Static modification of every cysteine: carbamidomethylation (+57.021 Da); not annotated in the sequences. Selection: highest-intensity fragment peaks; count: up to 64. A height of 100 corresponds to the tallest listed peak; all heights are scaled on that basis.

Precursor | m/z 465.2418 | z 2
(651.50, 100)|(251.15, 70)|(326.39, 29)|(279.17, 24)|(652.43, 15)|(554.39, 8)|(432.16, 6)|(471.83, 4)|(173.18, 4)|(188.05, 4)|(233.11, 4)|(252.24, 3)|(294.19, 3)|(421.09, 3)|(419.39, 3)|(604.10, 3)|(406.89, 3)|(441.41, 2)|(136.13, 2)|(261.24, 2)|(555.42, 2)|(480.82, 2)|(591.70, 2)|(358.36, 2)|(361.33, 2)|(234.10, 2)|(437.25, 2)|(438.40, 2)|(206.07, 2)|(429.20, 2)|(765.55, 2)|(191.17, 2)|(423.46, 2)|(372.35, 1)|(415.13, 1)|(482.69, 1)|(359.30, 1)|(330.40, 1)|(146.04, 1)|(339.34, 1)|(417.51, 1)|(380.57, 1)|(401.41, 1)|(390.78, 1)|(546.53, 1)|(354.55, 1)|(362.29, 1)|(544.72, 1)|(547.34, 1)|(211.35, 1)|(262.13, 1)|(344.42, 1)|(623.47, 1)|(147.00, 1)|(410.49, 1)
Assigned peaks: 294.19 (y2); 441.41 (y3); 554.39 (y4); 651.50 (y5); 326.39 (y5^2+); 279.17 (b2); 261.24 (b2-18); 251.15 (a2); 136.13 (imm Y); 555.42 (y4 isotope); 652.43 (y5 isotope)
Interpretation: DYPIFFK
Est. probability: 99%
Modifications: none; Calculated monoisotopic mass: 928.4695 Da; Mass error: -0.4 ppm; Intensity explained: 75%; Backbone bonds with an ion: 4 of 6; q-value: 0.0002; Residues whose order the peaks leave open: D1-Y2, F6-K7

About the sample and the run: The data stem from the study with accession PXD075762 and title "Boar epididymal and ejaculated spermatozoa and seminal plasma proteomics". Source organism: Sus scrofa domesticus. Recorded for this sample: strain: Pietrain; material: ejaculated spermatozoa; health: mature fertile; fraction: gel band 3; extract: SDS extraction, SDS-PAGE in-gel tryptic digest. Enzymatic digestion was performed using trypsin. The peptide ions were fragmented by CID; the mass spectrometer was LTQ Orbitrap Velos. Fragments were measured at unit resolution, so match them within 0.5 m/z.